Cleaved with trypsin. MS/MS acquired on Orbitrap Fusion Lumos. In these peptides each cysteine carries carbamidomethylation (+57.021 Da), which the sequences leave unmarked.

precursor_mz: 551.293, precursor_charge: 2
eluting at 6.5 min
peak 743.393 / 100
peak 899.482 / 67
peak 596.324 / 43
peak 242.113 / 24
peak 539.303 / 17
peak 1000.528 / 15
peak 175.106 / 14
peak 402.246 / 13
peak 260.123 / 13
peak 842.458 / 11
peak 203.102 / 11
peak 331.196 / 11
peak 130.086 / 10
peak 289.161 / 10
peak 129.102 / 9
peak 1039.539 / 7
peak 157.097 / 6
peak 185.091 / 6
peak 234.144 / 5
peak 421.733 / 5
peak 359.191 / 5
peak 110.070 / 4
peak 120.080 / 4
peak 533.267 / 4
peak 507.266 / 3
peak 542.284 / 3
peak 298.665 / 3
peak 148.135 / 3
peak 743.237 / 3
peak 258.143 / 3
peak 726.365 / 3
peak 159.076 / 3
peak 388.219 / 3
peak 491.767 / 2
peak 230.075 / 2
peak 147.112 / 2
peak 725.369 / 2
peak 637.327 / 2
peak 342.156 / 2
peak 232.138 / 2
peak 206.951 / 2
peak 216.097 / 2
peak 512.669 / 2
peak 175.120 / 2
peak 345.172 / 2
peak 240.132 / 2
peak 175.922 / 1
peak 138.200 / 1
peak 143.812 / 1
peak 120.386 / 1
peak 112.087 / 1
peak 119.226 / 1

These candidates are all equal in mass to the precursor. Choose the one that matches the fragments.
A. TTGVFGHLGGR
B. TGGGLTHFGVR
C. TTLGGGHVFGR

A.

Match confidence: 0.99
Fragment assignments: imm H 110.07; imm R-NH3 112.09; imm F 120.08; internal-GV-CO 129.10; internal-GV 157.10; internal-TG 159.08; a2 175.11; y1 175.12; b2-H2O 185.09; b2 203.10; y2 232.14; internal-TGV-H2O 240.13; b3-H2O 242.11; internal-TGV 258.14; b3 260.12; y3 289.16; y6++ 298.67; a4 331.20; internal-FGH 342.16; b4 359.19; y4 402.25; y8++ 421.73; y10-H2O++ 491.77; y5 539.30; parent-H2O++ 542.28; y6 596.32; y7-NH3 726.37; y7 743.39; y8 842.46; y9 899.48; y10 1000.53